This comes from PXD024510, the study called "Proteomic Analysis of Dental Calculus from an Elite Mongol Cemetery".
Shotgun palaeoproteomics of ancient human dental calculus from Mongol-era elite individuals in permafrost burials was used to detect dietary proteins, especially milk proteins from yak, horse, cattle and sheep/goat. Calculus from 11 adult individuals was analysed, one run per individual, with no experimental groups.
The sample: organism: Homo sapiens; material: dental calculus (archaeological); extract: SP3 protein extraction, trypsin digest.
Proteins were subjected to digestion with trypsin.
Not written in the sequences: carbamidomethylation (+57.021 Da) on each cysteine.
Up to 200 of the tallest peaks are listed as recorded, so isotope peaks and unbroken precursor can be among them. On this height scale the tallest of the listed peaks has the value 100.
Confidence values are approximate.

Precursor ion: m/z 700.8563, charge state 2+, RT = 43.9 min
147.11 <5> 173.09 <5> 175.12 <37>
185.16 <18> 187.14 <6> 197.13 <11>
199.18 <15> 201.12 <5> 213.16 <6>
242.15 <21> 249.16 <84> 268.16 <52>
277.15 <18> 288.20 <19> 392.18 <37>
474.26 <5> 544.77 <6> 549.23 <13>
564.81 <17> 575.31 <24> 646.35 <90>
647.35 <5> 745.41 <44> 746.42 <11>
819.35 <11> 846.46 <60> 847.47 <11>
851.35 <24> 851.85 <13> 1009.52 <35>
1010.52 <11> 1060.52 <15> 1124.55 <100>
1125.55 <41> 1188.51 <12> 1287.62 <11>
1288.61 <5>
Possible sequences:
* IYDYTVATGELR, 0.99
Mass error: -0.2 ppm; Intensity explained: 72%; Bond coverage: 10 of 11; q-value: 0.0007; Neutral mass: 1399.698 Da; Order not shown by the fragments: G9-E10
Annotation:
y1	175.12
y2	288.20
y4	474.26
y5	575.31
y6	646.35
y7	745.41
y8	846.46
y9	1009.52
y10	1124.55
y11	1287.62
b2	277.15
b3	392.18
a2	249.16
int AT	173.09
int TV	201.12
y6 13C	647.35
y7 13C	746.42
y8 13C	847.47
y9 13C	1010.52
y10 13C	1125.55